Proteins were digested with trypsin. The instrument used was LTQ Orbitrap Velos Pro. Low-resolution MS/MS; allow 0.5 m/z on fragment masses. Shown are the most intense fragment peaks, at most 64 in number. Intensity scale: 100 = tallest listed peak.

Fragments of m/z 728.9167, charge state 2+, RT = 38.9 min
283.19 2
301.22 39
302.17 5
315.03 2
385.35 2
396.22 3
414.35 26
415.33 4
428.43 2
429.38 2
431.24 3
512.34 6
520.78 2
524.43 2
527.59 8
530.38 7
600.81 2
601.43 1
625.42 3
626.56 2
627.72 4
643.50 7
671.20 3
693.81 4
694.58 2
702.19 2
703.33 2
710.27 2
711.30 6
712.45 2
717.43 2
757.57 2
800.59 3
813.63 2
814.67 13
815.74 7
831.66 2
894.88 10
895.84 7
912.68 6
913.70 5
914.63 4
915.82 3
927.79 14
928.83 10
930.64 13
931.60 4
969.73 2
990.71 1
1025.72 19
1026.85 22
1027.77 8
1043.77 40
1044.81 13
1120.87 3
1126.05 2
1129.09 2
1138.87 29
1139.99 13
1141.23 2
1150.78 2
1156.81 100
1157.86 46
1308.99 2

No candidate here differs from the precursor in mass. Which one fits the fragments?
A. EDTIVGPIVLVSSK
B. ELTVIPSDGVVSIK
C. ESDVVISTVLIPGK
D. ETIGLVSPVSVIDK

The answer is C, ESDVVISTVLIPGK. Counting the matched b and y ions gives 1 for A, 2 for B, 15 for C and 1 for D.

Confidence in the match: very high, 99%
Assigned peaks: 301.22 (y3), 414.35 (y4), 415.33 (y4+i), 431.24 (b4), 512.34 (b5-H2O), 527.59 (y5), 530.38 (b5), 625.42 (b6-H2O), 626.56 (y6), 643.50 (b6), 813.63 (b8-H2O), 814.67 (y8), 815.74 (y8+i), 912.68 (b9-H2O), 927.79 (y9), 928.83 (y9+i), 930.64 (b9), 931.60 (b9+i), 1025.72 (b10-H2O), 1026.85 (y10), 1027.77 (y10+i), 1043.77 (b10), 1044.81 (b10+i), 1138.87 (b11-H2O), 1139.99 (b11-H2O+i), 1156.81 (b11), 1157.86 (b11+i)